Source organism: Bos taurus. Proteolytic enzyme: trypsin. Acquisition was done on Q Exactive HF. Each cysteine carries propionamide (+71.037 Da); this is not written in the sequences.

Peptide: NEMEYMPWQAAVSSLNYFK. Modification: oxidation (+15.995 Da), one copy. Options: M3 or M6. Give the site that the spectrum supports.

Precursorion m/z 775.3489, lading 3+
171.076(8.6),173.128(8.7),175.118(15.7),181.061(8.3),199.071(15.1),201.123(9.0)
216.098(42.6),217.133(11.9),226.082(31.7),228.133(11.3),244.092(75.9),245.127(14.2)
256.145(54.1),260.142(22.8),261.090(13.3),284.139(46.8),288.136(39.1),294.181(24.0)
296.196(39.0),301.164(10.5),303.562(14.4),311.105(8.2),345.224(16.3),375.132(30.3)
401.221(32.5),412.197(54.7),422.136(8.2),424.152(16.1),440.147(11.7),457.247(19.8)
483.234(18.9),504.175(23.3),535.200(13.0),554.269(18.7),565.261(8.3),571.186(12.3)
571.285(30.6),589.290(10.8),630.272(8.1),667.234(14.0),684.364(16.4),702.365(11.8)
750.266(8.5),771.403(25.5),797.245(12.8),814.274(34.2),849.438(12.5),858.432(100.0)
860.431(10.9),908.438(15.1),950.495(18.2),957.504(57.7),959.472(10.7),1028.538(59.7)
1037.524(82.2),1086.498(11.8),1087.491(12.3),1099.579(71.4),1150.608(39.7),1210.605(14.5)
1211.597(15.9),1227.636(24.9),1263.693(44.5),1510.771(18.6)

The modification is placed on M6, which gives NEMEYM[Oxidation]PWQAAVSSLNYFK. The ions b3 at 375.132, b4 at 504.175 and b5 at 667.234 fit M6 and not M3.

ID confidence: 0.99
Ion assignments: 173.128 internal-SL-CO | 201.123 internal-SL | 216.098 a2 | 226.082 b2-H2O | 228.133 internal-LN | 244.092 b2 | 256.145 internal-PW-CO | 261.090 internal-EM | 284.139 internal-PW | 294.181 y2 | 311.105 internal-YM[Oxidation] | 375.132 b3 | 412.197 internal-PWQ | 422.136 internal-EYM[Oxidation]-H2O | 424.152 internal-MEY | 440.147 internal-EYM[Oxidation] | 457.247 y3 | 483.234 internal-PWQA | 504.175 b4 | 554.269 internal-PWQAA | 571.186 internal-MEYM[Oxidation] | 571.285 y4 | 667.234 b5 | 684.364 y5 | 771.403 y6 | 797.245 b6-NH3 | 814.274 b6 | 858.432 y7 | 957.504 y8 | 1028.538 y9 | 1099.579 y10 | 1210.605 y11-NH3 | 1227.636 y11 | 1510.771 y13